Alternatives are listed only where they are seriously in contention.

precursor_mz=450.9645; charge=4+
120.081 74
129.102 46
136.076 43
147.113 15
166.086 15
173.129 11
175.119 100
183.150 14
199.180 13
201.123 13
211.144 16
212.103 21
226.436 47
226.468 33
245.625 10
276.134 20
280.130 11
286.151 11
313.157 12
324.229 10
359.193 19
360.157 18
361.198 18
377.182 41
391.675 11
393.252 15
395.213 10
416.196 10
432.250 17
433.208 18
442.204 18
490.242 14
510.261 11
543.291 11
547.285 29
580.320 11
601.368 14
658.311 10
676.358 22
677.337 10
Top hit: QLHE[-18.0106]YETELEDERK (55%) or QLHEYE[-18.0106]TELEDERK (20%) or QLHEYET[-18.0106]ELEDERK (10%) or anything else (15%)
These differ only in where the modification sits.
Protein match: Myosin-11 (MYH11, P35749)
Location: 1597-1610
Species: Homo sapiens
Neutral mass: 1799.829 Da
Peak annotations under the best match:
| m/z | ion |
|---|---|
| 129.102 | y1-H2O |
| 136.076 | Imm-Y |
| 547.285 | y4 |
| 442.204 | b7^2 |
| 361.198 | b3-H2O |
| 432.250 | y3 |
| 147.113 | y1 |
| 490.242 | b4 |
| 510.261 | y8^2 |
| 391.675 | b6^2 |
| 245.625 | b4^2 |
| 658.311 | y5-H2O |
| 395.213 | y6^2 |

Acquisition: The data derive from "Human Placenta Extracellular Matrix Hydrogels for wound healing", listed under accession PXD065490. The sample analysed here came from Homo sapiens. Experimental condition: material: decellularized placental extracellular matrix. Cleaved with trypsin. Run on Orbitrap Exploris 480.